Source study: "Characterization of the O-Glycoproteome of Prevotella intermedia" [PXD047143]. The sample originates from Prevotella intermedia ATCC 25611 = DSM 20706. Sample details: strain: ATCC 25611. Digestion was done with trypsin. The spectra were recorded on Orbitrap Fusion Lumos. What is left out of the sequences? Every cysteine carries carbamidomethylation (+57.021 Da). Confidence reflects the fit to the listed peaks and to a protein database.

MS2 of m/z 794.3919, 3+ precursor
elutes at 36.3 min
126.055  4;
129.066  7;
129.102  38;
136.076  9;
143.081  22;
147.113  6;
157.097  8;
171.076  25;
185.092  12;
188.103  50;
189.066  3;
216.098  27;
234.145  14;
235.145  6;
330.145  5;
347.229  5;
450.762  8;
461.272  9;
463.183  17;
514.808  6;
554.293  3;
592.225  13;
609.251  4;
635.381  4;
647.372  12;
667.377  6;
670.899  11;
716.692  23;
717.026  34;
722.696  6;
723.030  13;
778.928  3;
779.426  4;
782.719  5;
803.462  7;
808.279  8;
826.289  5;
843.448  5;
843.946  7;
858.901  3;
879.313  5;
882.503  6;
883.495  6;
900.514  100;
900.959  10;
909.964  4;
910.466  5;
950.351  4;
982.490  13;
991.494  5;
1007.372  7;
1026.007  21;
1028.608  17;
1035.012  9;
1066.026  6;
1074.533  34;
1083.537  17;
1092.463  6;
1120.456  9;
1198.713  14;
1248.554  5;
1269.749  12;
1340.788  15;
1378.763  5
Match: NTPSYDEWSAGFKPGIAVNLSK
Confidence: 90%
Next best: n/a
Modified residues: none
Formula: C108H161N27O34
Error: -6.7 ppm
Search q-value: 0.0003
Neutral mass: 2380.154 Da
Order not shown by the fragments: N1-T2, D6-V18
Ions assigned:
126.055  4 [?];
129.066  7 [?];
129.102  38 [y_1-H2O];
136.076  9 [imm Y];
143.081  22 [?];
147.113  6 [y_1];
157.097  8 [?];
171.076  25 [?];
185.092  12 [?];
188.103  50 [a_2];
189.066  3 [?];
216.098  27 [b_2];
234.145  14 [y_2];
235.145  6 [?];
330.145  5 [?];
347.229  5 [y_3];
450.762  8 [?];
461.272  9 [y_4];
463.183  17 [PSYD internal];
514.808  6 [?];
554.293  3 [?];
592.225  13 [PSYDE internal];
609.251  4 [?];
635.381  4 [?];
647.372  12 [?];
667.377  6 [?];
670.899  11 [?];
716.692  23 [?];
717.026  34 [?];
722.696  6 [y_20+++];
723.030  13 [y_20+++ 13C];
778.928  3 [y_15-H2O++];
779.426  4 [y_15-NH3++];
782.719  5 [?];
803.462  7 [?];
808.279  8 [?];
826.289  5 [?];
843.448  5 [y_16-H2O++];
843.946  7 [y_16-NH3++];
858.901  3 [?];
879.313  5 [?];
882.503  6 [?];
883.495  6 [?];
900.514  100 [?];
900.959  10 [y_17-H2O++];
909.964  4 [y_17++];
910.466  5 [y_17++ 13C];
950.351  4 [?];
982.490  13 [y_18-H2O++];
991.494  5 [y_18++];
1007.372  7 [?];
1026.007  21 [y_19-H2O++];
1028.608  17 [?];
1035.012  9 [y_19++];
1066.026  6 [b_20-NH3++];
1074.533  34 [b_20++];
1083.537  17 [y_20++];
1092.463  6 [?];
1120.456  9 [?];
1198.713  14 [?];
1248.554  5 [?];
1269.749  12 [?];
1340.788  15 [?];
1378.763  5 [?]